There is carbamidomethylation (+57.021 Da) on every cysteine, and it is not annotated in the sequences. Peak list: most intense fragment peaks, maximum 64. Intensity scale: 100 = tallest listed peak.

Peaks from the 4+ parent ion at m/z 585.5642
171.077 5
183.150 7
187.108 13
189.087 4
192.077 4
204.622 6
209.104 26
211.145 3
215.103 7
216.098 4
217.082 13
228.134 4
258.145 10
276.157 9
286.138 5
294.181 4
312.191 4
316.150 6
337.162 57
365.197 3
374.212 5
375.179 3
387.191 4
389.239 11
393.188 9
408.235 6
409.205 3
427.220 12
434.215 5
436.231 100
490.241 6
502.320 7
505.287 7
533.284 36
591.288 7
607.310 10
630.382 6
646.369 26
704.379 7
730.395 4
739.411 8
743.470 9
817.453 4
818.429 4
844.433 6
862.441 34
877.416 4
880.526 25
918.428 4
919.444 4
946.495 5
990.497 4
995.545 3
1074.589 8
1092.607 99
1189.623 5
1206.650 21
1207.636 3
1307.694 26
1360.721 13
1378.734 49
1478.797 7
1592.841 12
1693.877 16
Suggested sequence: AHQVPITDVATNPDHLQILEK, 99%
PTMs: none; Error: -0.2 ppm; Explained intensity: 89%; Bond coverage: 18 of 20; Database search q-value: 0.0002; From protein: Phosphoketolase (BJF96_g5862, A0A2J8DGH6); Location: 329-349
Peaks accounted for:
y2: 276.16
y3: 389.24
y4: 502.32
y5: 630.38
y6: 743.47
y7: 880.53
y7+++: 294.18
y8: 995.55
y9: 1092.61
y10: 1206.65
y11: 1307.69
y12: 1378.73
y13++: 739.41
y14: 1592.84
y15: 1693.88
b2: 209.10
b3: 337.16
b4: 436.23
b5: 533.28
b6: 646.37
b7++: 374.21
b8: 862.44
y2-H2O: 258.15
y9-H2O: 1074.59
y10-NH3: 1189.62
y12-H2O: 1360.72
b7-NH3: 730.40
b8-H2O: 844.43
a4: 408.24
a5: 505.29
int(PI-CO): 183.15
int(DV-CO): 187.11
int(TD-CO): 189.09
int(PI): 211.15
int(DV): 215.10
int(TN): 216.10
int(TD): 217.08
int(QV): 228.13
int(DVA): 286.14
int(PIT): 312.19
int(TDV): 316.15
int(TDVA): 387.19
int(PITD): 427.22
int(PDHLQ): 591.29
int(PDHLQI): 704.38

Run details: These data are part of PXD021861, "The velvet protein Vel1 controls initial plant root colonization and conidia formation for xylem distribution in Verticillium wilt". Organism: Verticillium dahliae JR2. The study characterises the four velvet proteins of the plant-pathogenic fungus Verticillium dahliae (Vel1, Vel2, Vel3, Vos1) in development, secondary metabolism and tomato infection. For the proteomics part, GFP-tagged velvet proteins were affinity-purified from vegetative mycelium with GFP-Trap beads and compared with free GFP and wild-type controls to find interaction partners. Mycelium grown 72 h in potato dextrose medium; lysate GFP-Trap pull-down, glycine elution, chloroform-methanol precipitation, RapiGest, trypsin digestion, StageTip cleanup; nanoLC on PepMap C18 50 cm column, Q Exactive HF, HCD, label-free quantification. Sample conditions: strain: JR2; material: mycelium; medium: potato dextrose medium; time: 72 h growth; extract: GFP-Trap affinity pull-down. Digestion: trypsin. The spectra were recorded on Q Exactive HF. The software merged each recognised isotope cluster into one peak at charge 1.